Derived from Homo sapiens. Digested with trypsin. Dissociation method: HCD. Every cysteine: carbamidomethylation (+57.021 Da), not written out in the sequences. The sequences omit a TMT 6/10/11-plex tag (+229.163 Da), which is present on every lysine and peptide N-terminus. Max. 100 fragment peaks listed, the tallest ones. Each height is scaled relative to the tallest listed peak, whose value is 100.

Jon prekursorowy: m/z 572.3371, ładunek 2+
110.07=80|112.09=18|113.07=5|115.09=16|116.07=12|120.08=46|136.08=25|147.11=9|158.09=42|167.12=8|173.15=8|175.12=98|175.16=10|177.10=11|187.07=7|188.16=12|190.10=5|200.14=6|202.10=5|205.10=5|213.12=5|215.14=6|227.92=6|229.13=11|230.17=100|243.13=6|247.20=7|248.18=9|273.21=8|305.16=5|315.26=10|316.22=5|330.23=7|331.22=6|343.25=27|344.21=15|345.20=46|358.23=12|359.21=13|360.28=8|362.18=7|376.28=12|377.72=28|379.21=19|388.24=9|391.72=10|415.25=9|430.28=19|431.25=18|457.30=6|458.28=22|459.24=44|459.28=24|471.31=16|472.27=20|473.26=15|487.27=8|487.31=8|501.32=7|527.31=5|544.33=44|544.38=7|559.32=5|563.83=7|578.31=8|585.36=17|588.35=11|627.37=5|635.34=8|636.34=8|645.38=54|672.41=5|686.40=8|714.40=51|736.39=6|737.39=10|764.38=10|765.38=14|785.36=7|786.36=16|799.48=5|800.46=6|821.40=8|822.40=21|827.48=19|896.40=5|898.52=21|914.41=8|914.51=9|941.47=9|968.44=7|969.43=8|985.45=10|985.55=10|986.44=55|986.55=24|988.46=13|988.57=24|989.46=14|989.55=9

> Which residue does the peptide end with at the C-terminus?
R, that is, arginine.

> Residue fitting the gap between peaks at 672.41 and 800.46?
The distance between the peaks is 128.05, which fits the residue mass of glutamine (Q), 128.06.

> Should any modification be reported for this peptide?
No reportable modification.

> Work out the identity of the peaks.
230.17: cleaved tag | 175.12: y1 | 714.40: b4 | 158.09: y1-NH3 | 898.52: b6 | 472.27: b2 | 430.28: y4 | 827.48: b5 | 112.09: imm. R-NH3 | 585.36: b3 | 344.21: b1 | 229.13: y2-NH3 | 686.40: a4 | 563.83: precursor-NH3^2 | 800.46: y7 | 559.32: y5 | 799.48: a5 | 316.22: a1 | 672.41: y6

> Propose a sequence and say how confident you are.
NQLELAAR
Assignment confidence: 0.99

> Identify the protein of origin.
Mitochondrial inner membrane protein OXA1L (OXA1L, Q15070), residues 387 to 394.

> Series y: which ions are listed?
y1, y4, y5, y6 and y7.